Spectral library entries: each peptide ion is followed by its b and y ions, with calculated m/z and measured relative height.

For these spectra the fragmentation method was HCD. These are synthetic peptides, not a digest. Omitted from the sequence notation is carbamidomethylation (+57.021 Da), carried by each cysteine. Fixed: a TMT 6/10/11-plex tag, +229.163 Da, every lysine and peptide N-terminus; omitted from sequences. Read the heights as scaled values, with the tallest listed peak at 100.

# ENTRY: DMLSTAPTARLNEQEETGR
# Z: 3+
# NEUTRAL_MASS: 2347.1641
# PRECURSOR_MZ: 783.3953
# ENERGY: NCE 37
Product m/z	Relative	ion
345.197	100	b1+
848.439	95	b6+
333.188	91	y3+
1002.494	89	y18++
476.238	67	b2+
880.432	62	y16++
589.322	61	b3+
175.119	55	y1+
750.874	54	y13++
1075.501	49	y9+
719.332	47	y6+
1008.499	47	b16++
462.231	42	y4+
943.978	42	b15++
637.342	39	b10++
815.427	39	b13++
676.354	38	b4+
962.417	37	y8+
936.974	30	y17++
1087.533	30	b18++
786.392	27	y14++
836.916	23	y15++
879.456	20	b14++
591.273	18	y5+
232.140	17	y2+
651.823	13	y11++
1059.023	11	b17++
616.305	6	y10++
//

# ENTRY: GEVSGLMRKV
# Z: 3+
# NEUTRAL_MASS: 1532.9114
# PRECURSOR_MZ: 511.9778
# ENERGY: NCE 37
Product m/z	Relative	ion
659.356	100	b5+
475.344	64	y2+
416.234	45	b2+
559.849	40	y8++
772.440	37	b6+
515.303	24	b3+
530.295	23	b8++
602.335	18	b4+
510.315	17	y7++
624.371	11	y9++
287.192	8	b1+
466.799	7	y6++
903.481	7	b7+
316.226	6	y3++
381.747	6	y4++
1019.623	4	y7+
118.086	2	y1+
438.289	2	y5++
1059.582	2	b8+
762.486	1	y4+
932.591	1	y6+
//

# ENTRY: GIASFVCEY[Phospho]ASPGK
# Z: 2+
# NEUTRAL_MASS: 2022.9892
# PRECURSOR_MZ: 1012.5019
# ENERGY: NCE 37
Product m/z	Relative	ion
530.350	100	y3+
376.276	48	y1+
400.276	36	b2+
705.413	35	b5+
558.345	34	b4+
804.482	32	b6+
617.382	30	y4+
471.313	29	b3+
287.192	26	b1+
688.419	18	y5+
1093.555	12	b8+
964.512	11	b7+
931.449	10	y6+
1336.585	8	b9+
433.297	7	y2+
1319.590	4	y9+
1060.491	3	y7+
1220.522	3	y8+
1407.622	3	b10+
1466.659	3	y10+
1494.654	3	b11+
//

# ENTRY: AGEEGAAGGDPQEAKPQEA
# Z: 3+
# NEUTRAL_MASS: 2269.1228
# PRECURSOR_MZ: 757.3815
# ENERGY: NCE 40
Product m/z	Relative	ion
1044.479	100	b10+
744.373	68	b6+
673.335	64	b5+
444.209	56	y4+
487.271	37	b3+
815.410	33	b7+
616.314	31	b4+
801.467	25	y5+
301.207	21	b1+
872.504	17	y6+
1001.547	15	y7+
929.453	14	b9+
358.229	11	b2+
347.156	8	y3+
913.968	6	b15++
1129.605	3	y8+
1226.658	3	y9+
613.833	2	y9++
1269.591	2	b12+
1398.633	2	b13+
1469.671	2	b14+
//

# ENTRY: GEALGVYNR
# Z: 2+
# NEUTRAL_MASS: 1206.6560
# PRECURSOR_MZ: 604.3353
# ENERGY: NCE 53
Product m/z	Relative	ion
416.234	100	b2+
487.271	97	b3+
657.377	74	b5+
175.119	66	y1+
600.355	47	b4+
287.192	23	b1+
289.162	10	y2+
452.225	5	y3+
608.315	4	y5+
792.436	4	y7+
721.399	3	y6+
756.445	3	b6+
//